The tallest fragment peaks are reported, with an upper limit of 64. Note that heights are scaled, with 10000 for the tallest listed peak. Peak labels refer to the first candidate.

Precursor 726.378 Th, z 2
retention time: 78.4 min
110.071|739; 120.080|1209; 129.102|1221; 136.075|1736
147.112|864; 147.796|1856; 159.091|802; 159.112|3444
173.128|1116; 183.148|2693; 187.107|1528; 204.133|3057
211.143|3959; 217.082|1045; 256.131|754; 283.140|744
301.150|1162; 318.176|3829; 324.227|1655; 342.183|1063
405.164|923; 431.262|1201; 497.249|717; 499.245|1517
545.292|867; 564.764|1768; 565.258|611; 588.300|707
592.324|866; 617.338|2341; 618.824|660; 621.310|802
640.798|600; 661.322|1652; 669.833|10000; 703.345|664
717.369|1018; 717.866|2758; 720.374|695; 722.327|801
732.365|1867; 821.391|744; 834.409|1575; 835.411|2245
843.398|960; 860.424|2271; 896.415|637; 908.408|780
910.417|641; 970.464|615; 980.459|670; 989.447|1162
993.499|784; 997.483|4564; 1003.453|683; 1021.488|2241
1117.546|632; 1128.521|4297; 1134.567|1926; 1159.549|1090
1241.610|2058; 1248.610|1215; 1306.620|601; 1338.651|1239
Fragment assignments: 110.071 (imm(H)), 129.102 (y1-H2O), 147.112 (y1), 159.091 (imm(W)), 183.148 (a2), 187.107 (y2-NH3), 204.133 (y2), 211.143 (b2), 301.150 (y3-NH3), 318.176 (y3), 324.227 (b3), 342.183 (int(PIM)), 431.262 (y4), 499.245 (y8^2), 564.764 (y9^2), 592.324 (b5), 617.338 (y5), 621.310 (y10^2), 661.322 (y11-NH3^2), 669.833 (y11^2), 717.369 (prec-H2O^2), 717.866 (prec-NH3^2), 720.374 (b6), 722.327 (int(PIMHQD)), 732.365 (y6), 835.411 (b7), 843.398 (y7-NH3), 860.424 (y7), 980.459 (y8-NH3), 993.499 (a8), 997.483 (y8), 1021.488 (b8), 1117.546 (b9-NH3), 1128.521 (y9), 1134.567 (b9), 1241.610 (y10), 1248.610 (b10), 1338.651 (y11)
Call: LPIMHQDWLNGK
Estimated confidence: near certain
Chemical formula: C66H102N18O17S; Theoretical neutral mass: 1450.7391 Da; Matched intensity: 74%; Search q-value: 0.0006; Termini: one end was not made by the enzyme

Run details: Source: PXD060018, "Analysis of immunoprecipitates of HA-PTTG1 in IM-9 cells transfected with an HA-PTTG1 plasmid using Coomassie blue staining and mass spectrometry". The sample was prepared from Homo sapiens. Experimental condition: strain: IM-9; material: cells; genotype: overexpression of HA-PTTG1; treatment: anti-HA immunoprecipitation (bait HA-PTTG1); extract: anti-HA agarose immunoprecipitate, SDS-PAGE gel bands. Digestion: trypsin. The peptide ions were fragmented by HCD; the mass spectrometer was LTQ Orbitrap.